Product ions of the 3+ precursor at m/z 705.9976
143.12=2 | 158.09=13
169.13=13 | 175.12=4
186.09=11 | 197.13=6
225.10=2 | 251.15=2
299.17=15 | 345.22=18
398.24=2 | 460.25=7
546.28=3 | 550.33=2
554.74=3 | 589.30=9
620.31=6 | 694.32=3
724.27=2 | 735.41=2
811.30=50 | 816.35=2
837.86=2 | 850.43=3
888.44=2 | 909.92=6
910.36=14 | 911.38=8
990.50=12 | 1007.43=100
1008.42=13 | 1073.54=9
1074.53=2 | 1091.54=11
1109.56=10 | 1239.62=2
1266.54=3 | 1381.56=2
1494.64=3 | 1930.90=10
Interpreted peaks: y1 at 175.12, y3 at 345.22, y4 at 460.25, y5 at 589.30, y6 at 811.30, y7 at 910.36, y8 at 1007.43, y9++ at 554.74, y11 at 1266.54, y12 at 1381.56, y13 at 1494.64, y14++ at 816.35, y17 at 1930.90, b2 at 186.09, b3 at 299.17, b4 at 398.24, b7 at 735.41, b8 at 850.43, b11 at 1109.56, b10-H2O at 990.50, b11-H2O at 1091.54, b11-H2O++ at 546.28, a2 at 158.09, internal-PV-CO at 169.13, internal-PV at 197.13, internal-SH at 225.10, internal-HL at 251.15
Top candidate: NALVSHLDGTTPVC(+119.00)EDIGR
Assignment confidence: 0.90
PTMs: cysteinylation on C14
Elemental formula: C86H142N26O32S2
Precursor mass error: -0.7 ppm
Matched intensity: 84%
From protein: Cytochrome b-c1 complex subunit 1, mitochondrial (UQCRC1, P31930)
Species: Homo sapiens

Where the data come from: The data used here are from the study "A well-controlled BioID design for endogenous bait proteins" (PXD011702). organism=Homo sapiens. Sample conditions: strain: HCT116; material: cells; treatment: doxorubicin and biotin; dose: doxorubicin 1 µM; biotin 50 µM; time: 24 h; medium: McCoy's 5A with dialyzed FBS; extract: streptavidin enrichment of biotinylated proteins. Digestion enzyme: trypsin. The data come from Q Exactive. The peak lists were processed by MaxQuant, which moves fragments of known charge to their 1+ m/z.